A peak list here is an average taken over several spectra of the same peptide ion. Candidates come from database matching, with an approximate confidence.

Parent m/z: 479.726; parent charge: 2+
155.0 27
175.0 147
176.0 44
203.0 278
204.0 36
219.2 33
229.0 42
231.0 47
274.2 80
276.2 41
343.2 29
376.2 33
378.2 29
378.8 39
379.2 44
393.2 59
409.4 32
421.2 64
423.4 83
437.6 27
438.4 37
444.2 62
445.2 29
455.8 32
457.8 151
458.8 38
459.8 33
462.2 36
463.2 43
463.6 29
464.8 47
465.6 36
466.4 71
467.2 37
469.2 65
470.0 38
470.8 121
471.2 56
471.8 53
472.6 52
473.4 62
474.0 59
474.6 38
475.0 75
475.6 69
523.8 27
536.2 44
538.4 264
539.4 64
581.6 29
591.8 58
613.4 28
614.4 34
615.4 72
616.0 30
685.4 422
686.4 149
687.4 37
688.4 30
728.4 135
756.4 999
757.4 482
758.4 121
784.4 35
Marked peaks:
y1 or a2: 175.0
b2: 203.0
b3: 274.2
y2: 276.2
b4: 421.2
y3: 423.4
precursor-H2O++: 470.8
b5: 536.2
y4: 538.4
y4 isotope: 539.4
y5: 685.4
y5 isotope: 686.4
y6: 756.4
y6 isotope: 757.4
b7: 784.4
Match: AMAFDFTR [confident]
Molecular formula: C43H63N11O12S
Bonds covered: 6 of 7
Order not fixed by the main ion series: A1-M2

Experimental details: Sample species: Danio rerio. Ions fragmented via CID. Low-resolution MS/MS; allow 0.5 m/z on fragment masses.